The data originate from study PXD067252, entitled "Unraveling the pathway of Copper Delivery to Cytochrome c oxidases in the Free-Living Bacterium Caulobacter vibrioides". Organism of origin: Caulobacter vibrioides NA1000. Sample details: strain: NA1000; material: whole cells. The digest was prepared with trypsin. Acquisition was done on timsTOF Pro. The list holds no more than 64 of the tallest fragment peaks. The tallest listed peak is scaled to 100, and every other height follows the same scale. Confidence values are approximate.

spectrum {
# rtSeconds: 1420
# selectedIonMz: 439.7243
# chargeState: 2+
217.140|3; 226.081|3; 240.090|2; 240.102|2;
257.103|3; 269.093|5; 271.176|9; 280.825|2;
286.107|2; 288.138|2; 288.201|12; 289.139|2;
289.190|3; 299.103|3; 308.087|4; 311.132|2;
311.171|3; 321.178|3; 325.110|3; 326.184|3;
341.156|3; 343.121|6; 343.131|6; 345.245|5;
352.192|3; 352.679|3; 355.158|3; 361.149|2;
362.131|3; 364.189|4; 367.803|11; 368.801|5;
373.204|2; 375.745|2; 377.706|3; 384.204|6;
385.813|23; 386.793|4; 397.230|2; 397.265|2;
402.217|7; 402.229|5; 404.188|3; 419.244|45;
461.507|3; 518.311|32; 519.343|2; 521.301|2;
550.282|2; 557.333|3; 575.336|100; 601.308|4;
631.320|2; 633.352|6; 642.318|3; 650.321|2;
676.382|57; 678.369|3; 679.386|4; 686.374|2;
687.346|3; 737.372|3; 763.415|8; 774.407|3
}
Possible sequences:
1. DSTGVMIR (confidence 0.99)
Mods: none
Molecular formula: C35H63N11O13S
Mass error: +1.5 ppm
Matched intensity: 60%
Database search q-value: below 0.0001
Protein: TonB-dependent receptor (CCNA_00858, A0A0H3C6P3)
Protein's organism: Caulobacter vibrioides
Marked peaks: 271.18 (y2-NH3+), 286.11 (b3-H2O+), 288.14 (GVM internal), 288.20 (y2+), 343.12 (b4-H2O+), 373.20 (y7-H2O++), 402.22 (y3-NH3+), 419.24 (y3+), 518.31 (y4+), 575.34 (y5+), 676.38 (y6+), 763.42 (y7+)